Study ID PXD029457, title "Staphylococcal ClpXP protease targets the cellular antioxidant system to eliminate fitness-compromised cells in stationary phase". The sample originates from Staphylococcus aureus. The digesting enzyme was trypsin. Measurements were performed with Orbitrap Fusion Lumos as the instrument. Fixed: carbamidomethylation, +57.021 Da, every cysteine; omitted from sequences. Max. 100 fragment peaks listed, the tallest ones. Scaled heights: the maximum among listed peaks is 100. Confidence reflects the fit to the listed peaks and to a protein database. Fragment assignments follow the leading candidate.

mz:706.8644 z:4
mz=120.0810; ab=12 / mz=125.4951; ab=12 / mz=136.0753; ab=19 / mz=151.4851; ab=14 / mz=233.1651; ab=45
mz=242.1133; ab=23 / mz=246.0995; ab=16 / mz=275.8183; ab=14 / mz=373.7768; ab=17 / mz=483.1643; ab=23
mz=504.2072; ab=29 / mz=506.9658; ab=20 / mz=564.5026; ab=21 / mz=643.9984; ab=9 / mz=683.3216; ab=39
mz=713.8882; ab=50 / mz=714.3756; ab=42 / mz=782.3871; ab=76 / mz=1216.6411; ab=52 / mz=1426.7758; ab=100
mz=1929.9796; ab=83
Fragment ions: y10 = 1216.6411 | y12 +PI = 1426.7758 | y12^2 = 713.8882 | y17^3 = 643.9984 | b6 = 683.3216 | b7 +V = 782.3871 | b18 = 1929.9796 | internal PGS = 242.1133 | immonium F = 120.0810 | immonium Y = 136.0753
Proposed sequence: MEHTIAVIPGSFDPITYGHLDIIER 0.90
Mods: none
Chemical formula: C128H198N32O38S
Calculated mass: 2823.4266 Da
Precursor error: +0.7 ppm
Intensity explained: 65%
Bond coverage: 6 of 24
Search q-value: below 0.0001
Protein match: Phosphopantetheine adenylyltransferase (coaD, P63818)
Protein positions: 1-25
Observed mass: 2823.428 Da